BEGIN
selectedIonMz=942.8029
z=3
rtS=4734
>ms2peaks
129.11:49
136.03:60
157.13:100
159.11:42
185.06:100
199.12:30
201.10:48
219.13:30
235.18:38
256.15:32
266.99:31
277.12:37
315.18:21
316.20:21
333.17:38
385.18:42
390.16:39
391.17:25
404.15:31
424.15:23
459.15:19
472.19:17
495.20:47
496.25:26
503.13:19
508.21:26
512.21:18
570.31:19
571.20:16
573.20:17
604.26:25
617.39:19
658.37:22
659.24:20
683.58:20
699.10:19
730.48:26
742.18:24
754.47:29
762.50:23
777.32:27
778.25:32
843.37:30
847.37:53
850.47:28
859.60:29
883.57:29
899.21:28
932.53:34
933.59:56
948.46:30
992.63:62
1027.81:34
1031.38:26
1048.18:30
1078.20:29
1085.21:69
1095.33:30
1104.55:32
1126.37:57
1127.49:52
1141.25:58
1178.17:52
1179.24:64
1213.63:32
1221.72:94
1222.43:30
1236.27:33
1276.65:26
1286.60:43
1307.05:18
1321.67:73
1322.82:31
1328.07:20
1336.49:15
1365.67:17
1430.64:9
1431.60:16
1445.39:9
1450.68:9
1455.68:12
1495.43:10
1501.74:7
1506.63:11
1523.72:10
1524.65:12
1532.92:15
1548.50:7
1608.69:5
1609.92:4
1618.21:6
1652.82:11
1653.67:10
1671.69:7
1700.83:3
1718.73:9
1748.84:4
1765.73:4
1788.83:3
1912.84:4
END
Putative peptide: ALAESWNAAFLESSAKENQTAVDVFK (prob. 98%)
Modifications: none | Calculated monoisotopic mass: 2825.3872 Da | Explained intensity: 35% | Cleavages seen: 13 of 25 | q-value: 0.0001 | Protein match: GTP-binding protein Rheb (Rheb, Q921J2) | Stretches of unproven order: A1-L2, S13-A15, K16-V22, D23-K26
Fragment ions: 508.21 -> y4, 1523.72 -> y14, 1652.82 -> y15, 1765.73 -> y16, 883.57 -> y16²⁺, 1912.84 -> y17, 992.63 -> y18²⁺, 1027.81 -> y19²⁺, 1085.21 -> y20²⁺, 1178.17 -> y21²⁺, 1221.72 -> y22²⁺, 1321.67 -> y24²⁺, 185.06 -> b2, 256.15 -> b3, 385.18 -> b4, 472.19 -> b5, 658.37 -> b6, 843.37 -> b8, 1548.50 -> b15, 129.11 -> y1-H2O, 1748.84 -> y16-NH3, 730.48 -> b14-H2O²⁺, 1788.83 -> b17-NH3, 157.13 -> a2, 762.50 -> y14²⁺ or y7-NH3, 1286.60 -> y23²⁺ or b12-NH3, 159.11 -> Imm-W, 1653.67 -> y15+i

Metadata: Digestion enzyme: trypsin. Data were collected with HCD fragmentation on Orbitrap Fusion. Fragments were measured at unit resolution, so match them within 0.5 m/z.